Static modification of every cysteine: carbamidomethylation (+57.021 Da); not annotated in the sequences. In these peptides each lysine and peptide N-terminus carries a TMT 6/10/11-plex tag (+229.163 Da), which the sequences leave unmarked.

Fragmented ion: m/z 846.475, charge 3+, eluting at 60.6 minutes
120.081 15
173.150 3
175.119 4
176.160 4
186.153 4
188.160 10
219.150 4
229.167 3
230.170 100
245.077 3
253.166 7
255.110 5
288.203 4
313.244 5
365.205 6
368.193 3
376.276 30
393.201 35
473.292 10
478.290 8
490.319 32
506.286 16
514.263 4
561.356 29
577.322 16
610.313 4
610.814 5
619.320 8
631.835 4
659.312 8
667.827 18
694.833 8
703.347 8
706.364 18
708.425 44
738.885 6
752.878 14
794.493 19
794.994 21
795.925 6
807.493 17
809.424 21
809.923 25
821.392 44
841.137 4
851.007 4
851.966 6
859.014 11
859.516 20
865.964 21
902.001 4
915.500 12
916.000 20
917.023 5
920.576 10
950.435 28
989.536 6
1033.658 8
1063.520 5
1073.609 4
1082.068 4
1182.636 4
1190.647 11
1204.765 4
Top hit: M[Dioxidation]LAEDELRDAVLLVFANK (high)
Modified residues: dioxidation on M1
Bonds covered: 17 of 17
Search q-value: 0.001
Observed mass: 2536.403 Da
Stretches of unproven order: none
What each peak is: 120.081 F immonium, 230.170 intact tag, 245.077 internal ED, 365.205 a1, 376.276 y1, 393.201 b1, 473.292 y2-NH3, 478.290 a2, 490.319 y2, 506.286 b2, 514.263 internal DELR, 561.356 y3, 577.322 b3, 610.313 b8++, 610.814 b8++ isotope, 659.312 b9-NH3++, 667.827 b9++, 694.833 b10-NH3++, 703.347 b10++, 706.364 b4, 708.425 y4, 752.878 b11++, 794.493 y12++, 794.994 y12++ isotope, 807.493 y5, 809.424 b12++, 809.923 b12++ isotope, 821.392 b5, 859.014 y13++, 859.516 y13++ isotope, 865.964 b13++, 915.500 b14++, 916.000 b14++ isotope, 920.576 y6, 950.435 b6, 1033.658 y7, 1063.520 b7

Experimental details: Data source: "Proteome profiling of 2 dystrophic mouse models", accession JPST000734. The sample material stems from Mus musculus. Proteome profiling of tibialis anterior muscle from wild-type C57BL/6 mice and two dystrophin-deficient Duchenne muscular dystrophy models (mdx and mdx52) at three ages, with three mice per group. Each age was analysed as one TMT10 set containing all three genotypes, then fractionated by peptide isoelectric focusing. Sample conditions: strain: C57BL/6 background; material: tibialis anterior muscle; health: mixed: healthy and Duchenne muscular dystrophy models; time: 16 weeks of age; multiplexed genotypes: wild type, mdx, mdx52 (3 mice each); fraction: IEF fraction 36. Proteins were digested with trypsin. Fragmentation by HCD; spectra measured on Q Exactive.